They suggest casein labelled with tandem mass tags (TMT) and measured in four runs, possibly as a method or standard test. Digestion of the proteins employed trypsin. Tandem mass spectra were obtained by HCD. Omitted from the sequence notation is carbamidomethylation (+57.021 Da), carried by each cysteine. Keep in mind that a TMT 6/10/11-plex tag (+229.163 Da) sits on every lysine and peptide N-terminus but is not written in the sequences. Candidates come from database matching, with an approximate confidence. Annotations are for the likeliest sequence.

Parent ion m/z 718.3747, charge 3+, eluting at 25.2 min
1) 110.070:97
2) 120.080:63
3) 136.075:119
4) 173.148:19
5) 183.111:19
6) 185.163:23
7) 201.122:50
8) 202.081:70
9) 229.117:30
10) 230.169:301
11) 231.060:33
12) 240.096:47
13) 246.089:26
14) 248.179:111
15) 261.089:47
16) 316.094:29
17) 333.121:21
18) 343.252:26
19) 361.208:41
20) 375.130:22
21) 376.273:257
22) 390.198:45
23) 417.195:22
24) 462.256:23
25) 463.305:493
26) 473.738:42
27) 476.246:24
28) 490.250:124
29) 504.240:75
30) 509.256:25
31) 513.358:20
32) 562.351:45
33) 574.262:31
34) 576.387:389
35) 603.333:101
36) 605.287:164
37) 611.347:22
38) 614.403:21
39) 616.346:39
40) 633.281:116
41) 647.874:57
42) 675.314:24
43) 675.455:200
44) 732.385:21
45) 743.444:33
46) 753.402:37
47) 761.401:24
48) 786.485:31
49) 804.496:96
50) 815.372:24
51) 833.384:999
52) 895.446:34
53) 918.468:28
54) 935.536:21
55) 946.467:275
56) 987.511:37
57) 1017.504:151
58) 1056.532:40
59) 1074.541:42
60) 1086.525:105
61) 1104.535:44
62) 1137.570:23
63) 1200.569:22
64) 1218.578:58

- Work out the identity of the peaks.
  376.273 y1
463.305 y2
576.387 y3
675.455 y4
804.496 y5
935.536 y6
361.208 b1
490.250 b2
603.333 b3
833.384 b5
946.467 b6
1017.504 b7
1104.535 b8
1218.578 b9
786.485 y5-H2O
815.372 b5-H2O
1086.525 b8-H2O
1200.569 b9-H2O
462.256 a2
918.468 a6
183.111 internal-IS-H2O
201.122 internal-IS
202.081 internal-SN
229.117 internal-ID
231.060 internal-DD
246.089 internal-NM
261.089 internal-ME
333.121 internal-SNM
375.130 internal-NME
230.169 tag ion

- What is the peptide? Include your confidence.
  MEIDDLASNMEVISK
Certainty: very high

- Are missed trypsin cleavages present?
  No site was missed.